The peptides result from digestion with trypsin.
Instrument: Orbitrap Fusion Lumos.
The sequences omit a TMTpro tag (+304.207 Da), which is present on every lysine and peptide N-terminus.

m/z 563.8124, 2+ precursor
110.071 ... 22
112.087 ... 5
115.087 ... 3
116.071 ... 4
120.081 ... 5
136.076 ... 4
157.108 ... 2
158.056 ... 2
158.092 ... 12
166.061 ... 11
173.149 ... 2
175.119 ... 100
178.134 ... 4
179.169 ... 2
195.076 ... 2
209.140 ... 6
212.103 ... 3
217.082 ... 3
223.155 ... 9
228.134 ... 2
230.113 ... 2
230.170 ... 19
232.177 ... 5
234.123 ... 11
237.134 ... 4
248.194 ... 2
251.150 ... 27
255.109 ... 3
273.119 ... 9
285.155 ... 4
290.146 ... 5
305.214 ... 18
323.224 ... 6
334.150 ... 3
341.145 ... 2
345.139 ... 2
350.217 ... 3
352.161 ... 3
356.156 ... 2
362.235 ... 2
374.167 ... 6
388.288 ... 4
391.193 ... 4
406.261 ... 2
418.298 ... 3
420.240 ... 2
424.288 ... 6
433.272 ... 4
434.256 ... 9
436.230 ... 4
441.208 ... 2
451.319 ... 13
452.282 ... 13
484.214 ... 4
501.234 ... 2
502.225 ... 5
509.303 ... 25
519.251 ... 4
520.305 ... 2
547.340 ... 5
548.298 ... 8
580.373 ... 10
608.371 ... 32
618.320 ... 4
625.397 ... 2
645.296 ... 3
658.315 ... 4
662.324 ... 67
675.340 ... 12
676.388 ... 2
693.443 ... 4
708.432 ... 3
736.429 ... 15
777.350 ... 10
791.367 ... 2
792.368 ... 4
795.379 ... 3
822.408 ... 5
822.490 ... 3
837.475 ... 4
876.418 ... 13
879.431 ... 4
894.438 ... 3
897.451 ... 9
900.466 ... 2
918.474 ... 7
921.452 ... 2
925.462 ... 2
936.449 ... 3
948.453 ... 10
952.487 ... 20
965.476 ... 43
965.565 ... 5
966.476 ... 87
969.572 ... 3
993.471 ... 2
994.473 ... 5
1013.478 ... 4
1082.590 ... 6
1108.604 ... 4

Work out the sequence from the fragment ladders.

The precursor has m/z 563.8124 and charge 2+, which gives a neutral mass of 1125.610 Da.

y fragments, read from the C-terminus, starting with one water and one proton (19.018):
y1 175.119: +156.101 = R
y2 290.146: +115.027 = D
y3 391.193: +101.047 = T
y4 519.251: +128.058 = Q
y5 618.320: +99.069 = V
y6 675.340: +57.020 = G
Step from the final y ion to the whole peptide (MH+): 451.28 = F with the terminal +304.21

From a start of one proton (1.007), the b ions read from the N-terminal end:
b1 452.282: +451.275 = F with the terminal +304.21
b2 509.303: +57.021 = G
b3 608.371: +99.068 = V
b4 736.429: +128.058 = Q
b5 837.475: +101.046 = T
MH+ less water exceeds the last b ion by 271.13, corresponding to a gap consistent with D + R

The matching sequence is FGVQTDR, which has a calculated mass of 1125.610 Da.

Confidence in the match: 99%
Labelled peaks: 112.087 = immonium R-NH3, 120.081 = immonium F, 157.108 = y1-H2O+, 158.092 = y1-NH3+, 175.119 = y1+, 273.119 = y2-NH3+, 285.155 = internal GVQ, 290.146 = y2+, 305.214 = intact tag, 345.139 = internal QTD, 374.167 = y3-NH3+, 391.193 = y3+, 424.288 = a1+, 452.282 = b1+, 502.225 = y4-NH3+, 509.303 = b2+, 519.251 = y4+, 580.373 = a3+, 608.371 = b3+, 618.320 = y5+, 658.315 = y6-NH3+, 675.340 = y6+, 708.432 = a4+, 736.429 = b4+, 837.475 = b5+